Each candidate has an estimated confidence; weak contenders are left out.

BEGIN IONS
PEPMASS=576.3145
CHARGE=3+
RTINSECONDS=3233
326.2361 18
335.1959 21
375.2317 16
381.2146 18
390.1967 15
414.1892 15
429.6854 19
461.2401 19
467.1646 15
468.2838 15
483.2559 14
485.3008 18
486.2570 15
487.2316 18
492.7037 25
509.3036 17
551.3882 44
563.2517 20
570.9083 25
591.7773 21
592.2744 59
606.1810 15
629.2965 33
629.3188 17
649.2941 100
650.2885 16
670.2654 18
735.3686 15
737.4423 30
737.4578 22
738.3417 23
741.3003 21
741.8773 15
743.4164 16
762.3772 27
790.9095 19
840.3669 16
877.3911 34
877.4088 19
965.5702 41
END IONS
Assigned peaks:
mz,ion
335.20,y3+
487.23,y9-NH3++
551.39,b5+
592.27,y5+
649.29,y6+
737.46,b7+
762.38,y7+
790.91,b15++
877.41,y8+
965.57,b9+
Best match: KPLVLEGIDLGPC[Carbamidomethyl]TSK (prob. 0.99)
Monoisotopic mass: 1725.9335 Da
Precursor mass error: -6.8 ppm
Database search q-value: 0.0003
From protein: tRNA wybutosine-synthesizing protein 5 (TYW5, A2RUC4)
Residues: 28-43
Precursor neutral mass: 1725.922 Da
Residues the ladder does not order: K1-L5, E6-G7, P12-C13, T14-S15

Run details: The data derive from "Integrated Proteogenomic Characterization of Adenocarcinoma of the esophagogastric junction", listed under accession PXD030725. The origin of the sample is Homo sapiens. Sample conditions: material: esophagogastric junction tissue. The digest was prepared with trypsin. Spectra were acquired on autoflex.